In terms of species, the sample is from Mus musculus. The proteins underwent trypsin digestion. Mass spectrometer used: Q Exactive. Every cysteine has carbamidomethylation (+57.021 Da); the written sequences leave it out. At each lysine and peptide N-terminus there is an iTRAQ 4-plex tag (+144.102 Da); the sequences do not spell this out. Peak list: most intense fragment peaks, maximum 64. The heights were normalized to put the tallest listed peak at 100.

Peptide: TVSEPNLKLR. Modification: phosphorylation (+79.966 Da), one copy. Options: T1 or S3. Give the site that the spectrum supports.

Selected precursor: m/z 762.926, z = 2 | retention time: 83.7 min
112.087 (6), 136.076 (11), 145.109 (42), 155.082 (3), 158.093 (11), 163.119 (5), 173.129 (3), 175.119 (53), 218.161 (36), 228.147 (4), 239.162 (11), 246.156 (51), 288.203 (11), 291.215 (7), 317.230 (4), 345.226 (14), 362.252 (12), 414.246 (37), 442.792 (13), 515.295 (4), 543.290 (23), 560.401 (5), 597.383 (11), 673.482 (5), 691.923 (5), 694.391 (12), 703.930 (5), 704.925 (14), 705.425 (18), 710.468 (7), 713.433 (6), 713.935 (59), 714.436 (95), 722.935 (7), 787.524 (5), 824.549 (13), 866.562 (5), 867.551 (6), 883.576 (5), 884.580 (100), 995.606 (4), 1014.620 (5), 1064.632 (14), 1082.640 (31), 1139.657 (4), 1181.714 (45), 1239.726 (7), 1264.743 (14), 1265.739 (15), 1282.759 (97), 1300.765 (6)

The modification resides on S3; written in full, TVS[Phospho]EPNLKLR. Agreement with b1 at 246.156 and b2 at 345.226 is found for S3 but not for T1.

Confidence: 0.99
Peak assignments: 112.09 = imm(R-NH3) | 145.11 = tag ion | 158.09 = y1-NH3 | 175.12 = y1 | 218.16 = a1 | 246.16 = b1 | 288.20 = y2 | 317.23 = a2 | 345.23 = b2 | 414.25 = b3-H3PO4 | 442.79 = y6^2+ | 543.29 = b4-H3PO4 | 560.40 = y3 | 597.38 = PNLK internal | 673.48 = y4 | 710.47 = PNLKL internal | 713.94 = precursor-H3PO4^2+ | 714.44 = precursor-H3PO4^2+ isotope | 787.52 = y5 | 867.55 = y6-NH3 | 884.58 = y6 | 995.61 = y7-H2O | 1082.64 = y8-H3PO4 | 1139.66 = b8-H3PO4 | 1181.71 = y9-H3PO4